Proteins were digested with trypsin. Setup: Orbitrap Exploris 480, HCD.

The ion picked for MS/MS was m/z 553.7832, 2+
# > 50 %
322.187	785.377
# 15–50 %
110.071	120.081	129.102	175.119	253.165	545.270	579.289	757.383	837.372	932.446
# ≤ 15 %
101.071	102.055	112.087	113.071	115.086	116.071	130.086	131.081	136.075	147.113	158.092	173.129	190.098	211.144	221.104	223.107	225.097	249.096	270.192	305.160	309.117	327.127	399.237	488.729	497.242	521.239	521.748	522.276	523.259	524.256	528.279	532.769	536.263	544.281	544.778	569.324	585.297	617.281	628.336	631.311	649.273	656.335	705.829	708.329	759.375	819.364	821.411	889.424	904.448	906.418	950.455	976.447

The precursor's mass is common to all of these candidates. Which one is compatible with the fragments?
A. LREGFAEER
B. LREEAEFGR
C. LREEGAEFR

LREEGAEFR, option C.

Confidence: near certain, 99%
Annotation: imm. E = 102.055, imm. R-NH3 = 112.087, imm. F = 120.081, y1-NH3 = 158.092, y1 = 175.119, b2-NH3 = 253.165, b2 = 270.192, y2-NH3 = 305.160, y2 = 322.187, b3 = 399.237, y8-NH3++ = 488.729, y8++ = 497.242, b4 = 528.279, precursor-H2O++ = 544.778, precursor-NH3++ = 545.270, y5 = 579.289, b5 = 585.297, a6 = 628.336, b6 = 656.335, y6 = 708.329, a7 = 757.383, b7 = 785.377, y7-H2O = 819.364, y7 = 837.372, a8 = 904.448, b8 = 932.446, y8-NH3 = 976.447